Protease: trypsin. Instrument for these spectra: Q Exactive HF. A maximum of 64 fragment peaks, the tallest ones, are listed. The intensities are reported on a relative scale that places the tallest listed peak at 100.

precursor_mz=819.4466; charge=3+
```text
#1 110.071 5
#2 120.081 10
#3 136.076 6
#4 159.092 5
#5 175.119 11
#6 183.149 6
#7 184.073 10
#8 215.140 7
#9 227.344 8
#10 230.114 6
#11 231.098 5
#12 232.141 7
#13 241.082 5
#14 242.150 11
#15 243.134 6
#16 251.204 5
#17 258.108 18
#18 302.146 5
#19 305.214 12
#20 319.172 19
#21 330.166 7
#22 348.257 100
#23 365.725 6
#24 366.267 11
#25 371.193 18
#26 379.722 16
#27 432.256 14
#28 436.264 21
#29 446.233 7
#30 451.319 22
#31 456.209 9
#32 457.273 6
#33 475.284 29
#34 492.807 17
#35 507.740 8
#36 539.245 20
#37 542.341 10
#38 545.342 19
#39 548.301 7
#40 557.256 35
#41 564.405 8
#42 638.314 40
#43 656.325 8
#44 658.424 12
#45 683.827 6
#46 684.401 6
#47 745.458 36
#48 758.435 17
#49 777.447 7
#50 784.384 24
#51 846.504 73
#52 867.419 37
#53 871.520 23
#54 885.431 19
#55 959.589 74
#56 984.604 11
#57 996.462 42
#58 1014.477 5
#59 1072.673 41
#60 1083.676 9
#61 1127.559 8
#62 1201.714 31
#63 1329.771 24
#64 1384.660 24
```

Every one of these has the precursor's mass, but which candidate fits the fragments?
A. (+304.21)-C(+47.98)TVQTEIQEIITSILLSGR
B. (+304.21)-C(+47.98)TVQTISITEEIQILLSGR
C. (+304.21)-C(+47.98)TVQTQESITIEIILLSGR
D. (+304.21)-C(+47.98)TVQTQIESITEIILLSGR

Option A.

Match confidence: high, 90%
Peaks accounted for:
- y1, 175.12
- IT internal, 215.14
- QT internal, 230.11
- TE internal, 231.10
- y2, 232.14
- IQ internal, 242.15
- EI internal, 243.13
- QE internal, 258.11
- y3-NH3, 302.15
- intact tag, 305.21
- y3, 319.17
- EIQ internal, 371.19
- y4, 432.26
- b1, 456.21
- b2-H2O, 539.25
- y5, 545.34
- b2, 557.26
- b3-H2O, 638.31
- b3, 656.33
- y6, 658.42
- y7, 745.46
- y14-H2O^2, 777.45
- b4, 784.38
- y8, 846.50
- b5-H2O, 867.42
- b5, 885.43
- y9, 959.59
- b6-H2O, 996.46
- b6, 1014.48
- y10, 1072.67
- b7, 1127.56
- y11, 1201.71
- y12, 1329.77
- b9, 1384.66